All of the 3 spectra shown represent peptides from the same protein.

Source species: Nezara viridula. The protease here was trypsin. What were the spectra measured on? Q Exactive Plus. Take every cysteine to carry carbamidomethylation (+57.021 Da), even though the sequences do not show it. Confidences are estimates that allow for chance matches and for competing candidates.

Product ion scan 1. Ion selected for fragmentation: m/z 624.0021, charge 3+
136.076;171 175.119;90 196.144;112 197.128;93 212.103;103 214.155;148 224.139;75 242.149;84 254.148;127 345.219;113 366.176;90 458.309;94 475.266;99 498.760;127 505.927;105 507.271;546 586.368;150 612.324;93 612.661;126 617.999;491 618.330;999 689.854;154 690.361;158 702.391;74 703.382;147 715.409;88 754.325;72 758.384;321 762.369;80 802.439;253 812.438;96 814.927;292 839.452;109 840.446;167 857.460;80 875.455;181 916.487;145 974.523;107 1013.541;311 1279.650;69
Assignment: QLLHVEHPNSEQIVAR
Confidence: 99%
Assigned peaks: [(175.119, "y1"), (212.103, "int PN"), (214.155, "a2"), (224.139, "b2-H2O"), (242.149, "b2"), (345.219, "y3"), (366.176, "int HVE"), (458.309, "y4"), (475.266, "b4-NH3"), (498.760, "y9-NH3++"), (505.927, "y13+++"), (507.271, "y9++"), (586.368, "y5"), (617.999, "precursor-H2O+++"), (618.330, "precursor-NH3+++"), (689.854, "y12++"), (690.361, "y12++ iso1"), (702.391, "b6-H2O"), (703.382, "b6-NH3"), (715.409, "y6"), (758.384, "y13++"), (802.439, "y7"), (814.927, "y14++"), (839.452, "b7-H2O"), (857.460, "b7"), (916.487, "y8"), (1013.541, "y9"), (1279.650, "y11")]

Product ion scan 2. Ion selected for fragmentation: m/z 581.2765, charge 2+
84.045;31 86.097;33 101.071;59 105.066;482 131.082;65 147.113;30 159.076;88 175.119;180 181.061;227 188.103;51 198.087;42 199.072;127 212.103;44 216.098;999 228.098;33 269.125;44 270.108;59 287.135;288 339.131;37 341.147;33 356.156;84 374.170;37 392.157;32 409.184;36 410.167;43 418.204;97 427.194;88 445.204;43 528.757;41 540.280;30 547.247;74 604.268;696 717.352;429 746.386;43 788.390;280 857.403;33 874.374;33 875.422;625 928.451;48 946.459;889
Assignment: SQASALGEQDR
Confidence: 99%
Assigned peaks: [(84.045, "Imm-E-H2O"), (86.097, "Imm-L/I"), (101.071, "Imm-Q"), (131.082, "int AS-CO"), (159.076, "int AS"), (175.119, "y1"), (188.103, "a2"), (198.087, "b2-H2O"), (199.072, "b2-NH3"), (216.098, "b2"), (269.125, "b3-H2O"), (270.108, "b3-NH3"), (287.135, "b3"), (356.156, "b4-H2O"), (374.170, "b4"), (418.204, "y3"), (427.194, "b5-H2O"), (445.204, "b5"), (528.757, "y10-H2O++"), (540.280, "b6-H2O"), (547.247, "y4"), (604.268, "y5"), (717.352, "y6"), (788.390, "y7"), (875.422, "y8"), (928.451, "y9-H2O"), (946.459, "y9")]

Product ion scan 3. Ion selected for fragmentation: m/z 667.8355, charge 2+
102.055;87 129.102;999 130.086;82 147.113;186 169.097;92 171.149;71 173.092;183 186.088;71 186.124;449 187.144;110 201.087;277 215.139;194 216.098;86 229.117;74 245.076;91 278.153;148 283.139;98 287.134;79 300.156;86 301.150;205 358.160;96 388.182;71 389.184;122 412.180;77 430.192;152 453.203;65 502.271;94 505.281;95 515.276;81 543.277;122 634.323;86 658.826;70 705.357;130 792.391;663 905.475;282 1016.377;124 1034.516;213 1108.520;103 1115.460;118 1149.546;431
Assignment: GKDEISAENLMK
Confidence: 99%
Assigned peaks: [(102.055, "Imm-E"), (129.102, "y1-H2O"), (130.086, "y1-NH3"), (147.113, "y1"), (169.097, "b2-NH3"), (173.092, "int AE-CO"), (186.124, "b2"), (201.087, "int AE"), (245.076, "int DE"), (278.153, "y2"), (283.139, "b3-H2O"), (301.150, "b3"), (358.160, "int DEI"), (388.182, "y7-NH3++"), (412.180, "b4-H2O"), (430.192, "b4"), (505.281, "y4"), (543.277, "b5"), (634.323, "y5"), (658.826, "precursor-H2O++"), (705.357, "y6"), (792.391, "y7"), (905.475, "y8"), (1034.516, "y9"), (1149.546, "y10")]

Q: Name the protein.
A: Spectrin beta chain (NEZAVI_LOCUS1496, A0A9P0E8D2).